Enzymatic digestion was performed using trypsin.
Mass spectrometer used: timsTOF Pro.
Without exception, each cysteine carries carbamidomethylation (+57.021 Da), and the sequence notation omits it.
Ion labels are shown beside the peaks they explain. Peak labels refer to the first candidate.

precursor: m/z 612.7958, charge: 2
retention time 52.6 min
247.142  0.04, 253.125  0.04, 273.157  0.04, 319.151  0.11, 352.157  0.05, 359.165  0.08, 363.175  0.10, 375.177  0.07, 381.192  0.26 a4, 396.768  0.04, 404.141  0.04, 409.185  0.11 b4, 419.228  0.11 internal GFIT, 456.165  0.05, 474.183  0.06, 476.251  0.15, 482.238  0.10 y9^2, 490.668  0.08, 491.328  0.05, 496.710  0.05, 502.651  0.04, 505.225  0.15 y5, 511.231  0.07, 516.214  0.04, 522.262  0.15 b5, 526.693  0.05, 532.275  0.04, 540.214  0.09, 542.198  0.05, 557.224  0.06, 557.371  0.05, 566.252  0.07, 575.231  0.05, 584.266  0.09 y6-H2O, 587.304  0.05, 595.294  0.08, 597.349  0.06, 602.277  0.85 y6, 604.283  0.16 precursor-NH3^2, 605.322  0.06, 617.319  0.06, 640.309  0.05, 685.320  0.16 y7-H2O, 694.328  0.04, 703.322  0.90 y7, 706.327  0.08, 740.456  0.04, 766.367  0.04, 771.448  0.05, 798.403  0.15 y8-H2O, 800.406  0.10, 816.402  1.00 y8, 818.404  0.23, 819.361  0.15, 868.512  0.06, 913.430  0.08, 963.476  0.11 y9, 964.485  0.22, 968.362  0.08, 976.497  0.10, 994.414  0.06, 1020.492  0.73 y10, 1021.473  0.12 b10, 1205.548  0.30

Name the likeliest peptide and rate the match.
GFGFITPEDGGK
Reliability: very strong

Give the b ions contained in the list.
b4, b5 and b10.